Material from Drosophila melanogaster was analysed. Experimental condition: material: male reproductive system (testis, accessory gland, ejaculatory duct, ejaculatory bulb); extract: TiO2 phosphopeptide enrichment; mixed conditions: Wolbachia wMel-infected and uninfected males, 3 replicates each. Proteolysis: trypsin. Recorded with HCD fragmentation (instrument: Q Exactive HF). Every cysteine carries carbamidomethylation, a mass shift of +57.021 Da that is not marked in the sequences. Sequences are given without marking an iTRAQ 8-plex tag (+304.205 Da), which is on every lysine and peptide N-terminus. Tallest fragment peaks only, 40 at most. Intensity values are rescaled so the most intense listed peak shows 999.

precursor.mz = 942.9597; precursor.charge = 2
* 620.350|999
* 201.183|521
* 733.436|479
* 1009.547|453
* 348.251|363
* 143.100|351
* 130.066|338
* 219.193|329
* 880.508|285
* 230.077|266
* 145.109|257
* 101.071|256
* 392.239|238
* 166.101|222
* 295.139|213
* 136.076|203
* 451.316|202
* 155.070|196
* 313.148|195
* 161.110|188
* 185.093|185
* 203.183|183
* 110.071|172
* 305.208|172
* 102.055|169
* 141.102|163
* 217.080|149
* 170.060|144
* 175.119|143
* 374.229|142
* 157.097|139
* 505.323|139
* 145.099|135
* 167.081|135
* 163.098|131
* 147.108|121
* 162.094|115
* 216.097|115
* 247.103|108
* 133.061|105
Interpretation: SLDIFEPSQTTDNN [0.99]
Error: -0.4 ppm
Cleavages seen: 8 of 13
From protein: LD37516p (Dmel\CG11771, Q9VC06)
Protein positions: 717-730
Species: Drosophila melanogaster
Observed mass: 1883.905 Da
Fragment annotation: y1 = 133.06, y2 = 247.10, b1 = 392.24, b2 = 505.32, b3 = 620.35, b4 = 733.44, b5 = 880.51, b6 = 1009.55, y2-NH3 = 230.08, internal PSQ-H2O = 295.14, internal PSQ = 313.15, immonium Q = 101.07, immonium E = 102.06